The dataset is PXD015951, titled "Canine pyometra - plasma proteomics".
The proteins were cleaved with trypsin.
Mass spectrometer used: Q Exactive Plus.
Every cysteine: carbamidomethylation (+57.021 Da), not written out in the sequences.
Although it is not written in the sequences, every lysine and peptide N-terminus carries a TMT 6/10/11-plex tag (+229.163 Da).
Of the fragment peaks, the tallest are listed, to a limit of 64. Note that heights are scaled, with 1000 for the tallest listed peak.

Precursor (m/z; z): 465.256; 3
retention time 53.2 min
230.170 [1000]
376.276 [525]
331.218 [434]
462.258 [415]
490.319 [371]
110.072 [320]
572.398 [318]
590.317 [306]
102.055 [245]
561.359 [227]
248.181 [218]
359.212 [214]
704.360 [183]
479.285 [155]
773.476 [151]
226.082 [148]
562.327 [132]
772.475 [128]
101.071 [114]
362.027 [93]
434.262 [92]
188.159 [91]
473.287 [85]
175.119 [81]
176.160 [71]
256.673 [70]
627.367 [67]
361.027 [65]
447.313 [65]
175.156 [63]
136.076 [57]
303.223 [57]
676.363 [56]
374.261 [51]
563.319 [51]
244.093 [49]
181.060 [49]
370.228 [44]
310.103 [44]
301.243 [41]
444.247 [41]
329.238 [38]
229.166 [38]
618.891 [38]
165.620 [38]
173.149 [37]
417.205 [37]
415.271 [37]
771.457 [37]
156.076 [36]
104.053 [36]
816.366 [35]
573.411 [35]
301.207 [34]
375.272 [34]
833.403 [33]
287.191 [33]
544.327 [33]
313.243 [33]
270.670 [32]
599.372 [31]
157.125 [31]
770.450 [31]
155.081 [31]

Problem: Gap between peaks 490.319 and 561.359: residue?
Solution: The spacing of 71.040 matches alanine (A), whose residue mass is 71.037.

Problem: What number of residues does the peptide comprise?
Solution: A total of 8 residues.

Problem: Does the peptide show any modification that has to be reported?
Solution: Negative.

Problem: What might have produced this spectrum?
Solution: TMQNEANK
How sure: secure, 99%

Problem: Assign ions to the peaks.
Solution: immonium Q (101.07); immonium E (102.06); immonium M (104.05); cleaved tag (230.17); a1 (303.22); b1 (331.22); y1 (376.28); a2 (434.26); b2-H2O (444.25); b2 (462.26); y2 (490.32); y3-NH3 (544.33); y3 (561.36); a3 (562.33); b3 (590.32); a4 (676.36); b4 (704.36); b5 (833.40)

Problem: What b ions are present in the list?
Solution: b1, b2, b3, b4 and b5.

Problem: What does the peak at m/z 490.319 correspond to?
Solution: The identity of the m/z 490.319 peak is y2: the last 2 residues (NK), charge 1+.

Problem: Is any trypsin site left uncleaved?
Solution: None.

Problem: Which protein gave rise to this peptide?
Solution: Fibrinogen beta chain (A0A8C0RFP0), residues 364 to 371; number of other genes with the same peptide: 2.